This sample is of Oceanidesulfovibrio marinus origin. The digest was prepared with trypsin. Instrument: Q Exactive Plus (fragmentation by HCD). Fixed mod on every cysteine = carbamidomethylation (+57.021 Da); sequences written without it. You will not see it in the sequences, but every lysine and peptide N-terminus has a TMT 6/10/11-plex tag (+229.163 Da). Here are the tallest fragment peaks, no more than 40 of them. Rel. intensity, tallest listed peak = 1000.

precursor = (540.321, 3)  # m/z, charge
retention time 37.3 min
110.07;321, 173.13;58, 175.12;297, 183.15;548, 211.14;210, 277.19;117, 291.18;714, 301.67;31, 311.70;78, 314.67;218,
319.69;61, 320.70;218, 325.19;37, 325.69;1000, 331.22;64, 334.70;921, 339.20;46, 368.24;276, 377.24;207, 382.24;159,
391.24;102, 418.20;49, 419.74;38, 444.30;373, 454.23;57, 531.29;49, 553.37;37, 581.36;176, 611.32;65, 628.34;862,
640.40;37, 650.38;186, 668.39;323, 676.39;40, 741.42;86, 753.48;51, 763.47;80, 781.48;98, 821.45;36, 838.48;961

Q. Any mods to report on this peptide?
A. No.

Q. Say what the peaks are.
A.
H immonium: 110.07
y1+: 175.12
internal IP-CO: 183.15
internal IP: 211.14
b3++: 291.18
y5++: 314.67
b4-H2O++: 325.69
b1+: 331.22
b4++: 334.70
internal PLQ: 339.20
b5-H2O++: 382.24
b5++: 391.24
y3+: 418.20
y7++: 419.74
b2+: 444.30
internal PLQD: 454.23
y4+: 531.29
a3+: 553.37
b3+: 581.36
y5-NH3+: 611.32
y5+: 628.34
a4+: 640.40
b4-H2O+: 650.38
b4+: 668.39
y6+: 741.42
a5+: 753.48
b5-H2O+: 763.47
b5+: 781.48
y7-NH3+: 821.45
y7+: 838.48

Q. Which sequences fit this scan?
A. TLHSIPLPLQDR
Conf.: 99%

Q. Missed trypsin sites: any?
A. No missed cleavages.

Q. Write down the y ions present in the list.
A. y1, y3, y4, y5, y6 and y7.